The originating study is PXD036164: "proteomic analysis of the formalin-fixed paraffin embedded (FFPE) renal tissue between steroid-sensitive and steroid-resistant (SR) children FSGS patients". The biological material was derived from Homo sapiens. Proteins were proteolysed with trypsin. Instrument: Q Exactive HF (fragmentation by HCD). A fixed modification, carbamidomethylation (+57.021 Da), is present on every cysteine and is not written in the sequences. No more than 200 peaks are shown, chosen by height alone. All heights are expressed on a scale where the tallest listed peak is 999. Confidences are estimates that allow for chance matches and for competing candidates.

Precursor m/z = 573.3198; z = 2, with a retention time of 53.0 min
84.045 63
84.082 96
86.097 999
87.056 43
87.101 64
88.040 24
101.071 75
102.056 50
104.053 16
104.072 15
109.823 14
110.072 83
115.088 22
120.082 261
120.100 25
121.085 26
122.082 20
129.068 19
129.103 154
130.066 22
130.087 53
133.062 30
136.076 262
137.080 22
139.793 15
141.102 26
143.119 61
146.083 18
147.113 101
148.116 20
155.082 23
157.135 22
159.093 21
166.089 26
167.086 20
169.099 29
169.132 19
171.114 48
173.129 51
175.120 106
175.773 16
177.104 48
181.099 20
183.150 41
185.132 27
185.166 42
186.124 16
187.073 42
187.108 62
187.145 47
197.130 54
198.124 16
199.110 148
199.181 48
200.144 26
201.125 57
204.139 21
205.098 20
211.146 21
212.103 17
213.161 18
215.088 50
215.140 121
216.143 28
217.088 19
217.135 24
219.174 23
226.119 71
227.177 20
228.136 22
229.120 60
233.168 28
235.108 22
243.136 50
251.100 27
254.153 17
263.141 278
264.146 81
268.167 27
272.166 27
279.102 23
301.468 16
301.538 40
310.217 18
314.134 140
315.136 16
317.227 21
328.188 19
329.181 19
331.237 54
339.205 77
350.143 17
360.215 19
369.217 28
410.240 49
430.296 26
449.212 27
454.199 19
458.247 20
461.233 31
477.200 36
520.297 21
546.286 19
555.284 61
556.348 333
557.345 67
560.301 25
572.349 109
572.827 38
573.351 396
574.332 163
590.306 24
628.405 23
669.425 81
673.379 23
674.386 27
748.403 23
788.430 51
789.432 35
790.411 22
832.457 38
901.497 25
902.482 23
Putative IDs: {"(fo)-VADYIPQLAK": "strong, 85%"}
Mods: formylation on the N-terminus
Chemical formula: C53H84N12O16
Monoisotopic mass: 1144.6128 Da
Error: +10.7 ppm
Explained intensity: 41%
Bonds covered: 6 of 9
From protein: Glutaminase kidney isoform, mitochondrial (GLS, O94925)
Residues: 246-255
Species: Homo sapiens
Order not shown by the fragments: V1-A2, P6-Q7, L8-A9
Ions assigned: Q-NH3 immonium = 84.05, K-NH3 immonium = 84.08, L/I immonium = 86.10, L/I immonium iso1 = 87.10, D immonium = 88.04, Q immonium = 101.07, y1-H2O = 129.10, y1-NH3 = 130.09, Y immonium = 136.08, Y immonium iso1 = 137.08, y1 = 147.11, y1 iso1 = 148.12, a2 = 171.11, b2-H2O = 181.10, b2 = 199.11, y2-NH3 = 201.13, b3 = 314.13, b3 iso1 = 315.14, y3 = 331.24, int(IPQ) = 339.21, int(PQLA) = 410.24, b4 = 477.20, y5 = 556.35, y6 = 669.43